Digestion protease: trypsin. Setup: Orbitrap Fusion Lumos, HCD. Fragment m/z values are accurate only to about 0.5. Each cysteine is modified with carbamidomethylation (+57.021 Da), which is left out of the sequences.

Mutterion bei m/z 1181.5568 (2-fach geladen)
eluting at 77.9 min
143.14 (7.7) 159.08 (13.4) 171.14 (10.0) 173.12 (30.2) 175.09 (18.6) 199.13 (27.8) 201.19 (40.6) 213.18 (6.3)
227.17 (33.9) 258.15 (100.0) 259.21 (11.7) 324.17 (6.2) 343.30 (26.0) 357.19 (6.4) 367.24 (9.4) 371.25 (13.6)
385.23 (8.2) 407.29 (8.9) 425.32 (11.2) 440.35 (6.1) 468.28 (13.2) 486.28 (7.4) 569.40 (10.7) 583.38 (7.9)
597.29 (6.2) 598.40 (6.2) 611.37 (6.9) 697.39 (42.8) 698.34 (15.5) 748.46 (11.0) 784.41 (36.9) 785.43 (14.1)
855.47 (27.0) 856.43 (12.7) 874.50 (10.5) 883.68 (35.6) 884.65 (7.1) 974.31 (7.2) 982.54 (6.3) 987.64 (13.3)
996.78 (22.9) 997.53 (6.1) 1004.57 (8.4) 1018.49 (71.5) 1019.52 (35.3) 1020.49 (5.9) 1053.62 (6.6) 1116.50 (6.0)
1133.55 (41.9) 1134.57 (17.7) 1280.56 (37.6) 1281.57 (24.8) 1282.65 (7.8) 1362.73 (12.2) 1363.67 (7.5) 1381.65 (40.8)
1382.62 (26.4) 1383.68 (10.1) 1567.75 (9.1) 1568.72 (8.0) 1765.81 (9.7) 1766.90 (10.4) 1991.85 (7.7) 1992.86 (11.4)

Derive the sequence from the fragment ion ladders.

The 2+ precursor at m/z 1181.5568 corresponds to a neutral mass of 2361.099 Da.

y ions: C-terminus first, starting mass water plus a proton (19.018):
y1 175.09: +156.07 = R
y? 697.39: +522.30 = an unassigned stretch
y? 784.41: +87.02 = S
y? 855.47: +71.06 = A
y? 1018.49: +163.02 = Y
y? 1133.55: +115.06 = D
y? 1280.56: +147.01 = F
y? 1381.65: +101.09 = T
y? 1567.75: +186.10 = W
y? 1765.81: +198.06 = maybe P + T, or V + V; order not shown
y? 1991.85: +226.04 = maybe E + P, or L/I + L/I; order not shown
From the final y ion to the whole peptide (MH+): 370.26 = an unassigned stretch

From the N-terminus, the b series, with one proton (1.007) as its origin:
b2 201.19: +200.18 = maybe A + E, or L/I + S, or T + V; order not shown
b3 258.15: +56.96 = G
b4 371.25: +113.10 = L/I
b5 468.28: +97.03 = P
b6 597.29: +129.01 = E

Sequence with mass gaps: [200.18 Da]GLPE[198.06 Da]WTFDYAS[522.30 Da]R. Leu and Ile weigh the same, so both are written L.

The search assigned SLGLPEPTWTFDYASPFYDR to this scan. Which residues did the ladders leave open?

200.18 Da is SL, whose residues add up to 200.116.
198.06 Da is PT, whose residues add up to 198.100.
522.30 Da is PFYD, whose residues add up to 522.211.
Total: 2361.095 Da calculated, 2361.099 Da from the precursor.

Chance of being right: 99%
Interpreted peaks: 175.09 = y1 +R, 697.39 = y5, 784.41 = y6 +S, 855.47 = y7 +A, 1018.49 = y8 +Y, 1133.55 = y9 +D, 1280.56 = y10 +F, 1381.65 = y11 +T, 1567.75 = y12 +W, 1765.81 = y14 +PT, 883.68 = y14++, 1991.85 = y16 +PE, 996.78 = y16++, 201.19 = b2 +SL, 258.15 = b3 +G, 371.25 = b4 +L, 468.28 = b5 +P, 597.29 = b6 +E, 583.38 = y4-NH3, 1116.50 = y9-NH3, 874.50 = y14-H2O++, 987.64 = y16-H2O++, 173.12 = a2, 343.30 = a4, 440.35 = a5, 569.40 = a6, 159.08 = imm W, 698.34 = y5 isotope, 785.43 = y6 isotope, 856.43 = y7 isotope, 1019.52 = y8 isotope, 1134.57 = y9 isotope, 1281.57 = y10 isotope, 1382.62 = y11 isotope, 1568.72 = y12 isotope, 1766.90 = y14 isotope, 1992.86 = y16 isotope